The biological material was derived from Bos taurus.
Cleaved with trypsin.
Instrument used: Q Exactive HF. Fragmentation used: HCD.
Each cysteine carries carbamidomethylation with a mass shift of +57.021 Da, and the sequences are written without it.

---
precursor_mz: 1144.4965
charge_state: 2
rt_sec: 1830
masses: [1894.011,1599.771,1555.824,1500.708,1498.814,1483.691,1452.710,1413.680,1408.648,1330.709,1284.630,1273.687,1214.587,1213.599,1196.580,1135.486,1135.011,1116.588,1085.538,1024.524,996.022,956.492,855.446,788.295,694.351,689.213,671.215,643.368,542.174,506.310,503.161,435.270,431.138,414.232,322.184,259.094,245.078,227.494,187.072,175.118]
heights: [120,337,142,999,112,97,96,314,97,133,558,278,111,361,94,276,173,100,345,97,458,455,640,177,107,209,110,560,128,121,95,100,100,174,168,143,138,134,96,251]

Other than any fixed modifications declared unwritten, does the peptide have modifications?
Negative.

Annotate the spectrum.
175.118: y1
187.072: b2
245.078: int ED
259.094: int EE
322.184: y2
431.138: b4
435.270: y3
503.161: int EDEE
506.310: y4
542.174: b5-H2O
643.368: y5
671.215: b6-H2O
788.295: b7
855.446: y7
956.492: y8
1085.538: y9
1135.486: precursor-H2O(2+)
1196.580: y10-NH3
1213.599: y10
1284.630: y11
1413.680: y12
1483.691: y13-NH3
1500.708: y13
1599.771: y14

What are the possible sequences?
* GEDEEEVSEAQETPDHAIFR	high